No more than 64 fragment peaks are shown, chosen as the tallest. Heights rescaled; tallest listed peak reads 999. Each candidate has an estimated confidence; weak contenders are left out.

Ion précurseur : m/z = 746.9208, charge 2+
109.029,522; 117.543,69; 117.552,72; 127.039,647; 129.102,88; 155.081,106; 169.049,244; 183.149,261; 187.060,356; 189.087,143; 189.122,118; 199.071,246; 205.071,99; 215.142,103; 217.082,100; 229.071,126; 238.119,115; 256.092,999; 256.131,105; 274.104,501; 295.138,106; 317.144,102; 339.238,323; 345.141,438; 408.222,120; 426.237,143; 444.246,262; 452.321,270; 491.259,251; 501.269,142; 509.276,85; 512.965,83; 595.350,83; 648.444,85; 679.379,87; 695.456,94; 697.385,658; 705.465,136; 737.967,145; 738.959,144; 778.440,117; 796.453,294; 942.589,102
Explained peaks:
mz,ion
189.122,y2 +LG
444.246,y5 +PGT
501.269,y6 +G
697.385,y8 +PV
217.082,b2 +DT
274.104,b3 +G
345.141,b4 +A
796.453,b8
426.237,y5-H2O
679.379,y8-H2O
199.071,b2-H2O
256.092,b3-H2O
778.440,b8-H2O
189.087,a2
317.144,a4
155.081,int. GP
238.119,int. PGT-H2O
256.131,int. PGT
339.238,int. PIK
408.222,int. PVGPG
452.321,int. PIKI
509.276,int. PVGPGT
648.444,int. PIKIPV
Proposed peptide: DTGAPIKIPVGPGTLG
Match probability: 90%
Chemical formula: C67H113N17O21
Intensity explained: 60%
Cleavages seen: 7 of 15
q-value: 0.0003
Source protein: ATP synthase subunit beta (AFUA_5G10550, Q4WV25)
Location: 116-131
Precursor neutral mass: 1491.827 Da
Peptide ends: one end was not made by the enzyme

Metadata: The sample was digested using trypsin. Instrument: Q Exactive.